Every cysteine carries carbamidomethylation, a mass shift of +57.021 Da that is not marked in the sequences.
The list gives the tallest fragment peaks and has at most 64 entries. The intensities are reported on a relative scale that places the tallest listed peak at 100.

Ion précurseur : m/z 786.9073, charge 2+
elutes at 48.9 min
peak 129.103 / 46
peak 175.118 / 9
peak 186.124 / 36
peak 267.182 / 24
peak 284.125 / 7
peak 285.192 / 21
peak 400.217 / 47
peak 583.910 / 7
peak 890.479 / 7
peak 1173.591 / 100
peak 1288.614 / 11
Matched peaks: y1+ = 175.12 | b2+ = 186.12 | b3-H2O+ = 267.18 | int. PGE = 284.13 | b3+ = 285.19 | b4+ = 400.22 | y8+ = 890.48 | y11+ = 1173.59 | y12+ = 1288.61
Rank 1: GKVDPGEMLAETAVR (fairly high)
Calculated monoisotopic mass: 1571.7977 Da | Intensity explained: 83% | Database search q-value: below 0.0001 | Order not fixed by the main ion series: G1-K2, P5-E7, M8-V14

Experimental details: Sample species: Microbacterium sp. Sample details: strain: HG3. The peptides result from digestion with trypsin. MS used: Q Exactive HF.